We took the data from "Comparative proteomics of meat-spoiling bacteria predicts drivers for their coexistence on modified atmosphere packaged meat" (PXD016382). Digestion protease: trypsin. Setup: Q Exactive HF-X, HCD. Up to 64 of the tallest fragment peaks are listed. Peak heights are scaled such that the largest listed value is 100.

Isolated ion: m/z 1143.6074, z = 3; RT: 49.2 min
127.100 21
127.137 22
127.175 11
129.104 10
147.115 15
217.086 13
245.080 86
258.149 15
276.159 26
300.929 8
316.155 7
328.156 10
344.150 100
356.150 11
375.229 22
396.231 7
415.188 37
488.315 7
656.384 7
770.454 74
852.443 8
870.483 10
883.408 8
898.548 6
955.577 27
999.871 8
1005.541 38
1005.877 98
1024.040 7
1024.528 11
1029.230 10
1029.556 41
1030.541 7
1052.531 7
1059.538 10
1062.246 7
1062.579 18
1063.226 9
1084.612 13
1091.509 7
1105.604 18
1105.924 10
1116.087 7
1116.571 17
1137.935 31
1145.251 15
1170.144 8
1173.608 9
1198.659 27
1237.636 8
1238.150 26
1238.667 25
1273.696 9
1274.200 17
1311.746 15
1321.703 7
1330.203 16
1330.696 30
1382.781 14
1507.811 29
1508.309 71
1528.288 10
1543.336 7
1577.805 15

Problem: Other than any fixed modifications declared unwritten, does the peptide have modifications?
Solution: Modifications to report: none.

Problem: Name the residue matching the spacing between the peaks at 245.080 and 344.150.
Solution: The match is valine (V): gap 99.070, residue mass 99.068.

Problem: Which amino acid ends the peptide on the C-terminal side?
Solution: Lysine, written K.

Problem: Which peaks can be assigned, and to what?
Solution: 147.115 (y1), 276.159 (y2), 375.229 (y3), 488.315 (y4), 770.454 (y7), 898.548 (y8), 955.577 (y9), 1084.612 (y10), 1198.659 (y11), 1311.746 (y12), 1382.781 (y13), 870.483 (y16++), 1273.696 (y23++), 1507.811 (y27++), 1543.336 (y28++), 1029.230 (y28+++), 1062.246 (y29+++), 245.080 (b2), 344.150 (b3), 415.188 (b4), 883.408 (b8), 1091.509 (b10), 1059.538 (b19++), 1116.087 (b20++), 1237.636 (b22++), 129.104 (y1-H2O), 258.149 (y2-H2O), 217.086 (a2), 316.155 (a3), 1137.935 (prec-NH3+++), 356.150 (internal-PEE), 396.231 (internal-PANI), 1062.579 (y29+++ isotope), 1274.200 (y23++ isotope), 1508.309 (y27++ isotope)

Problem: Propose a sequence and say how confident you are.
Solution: DEVAPEELAHEKEVLTQQALNEGKPANIVEK
Confidence: 0.99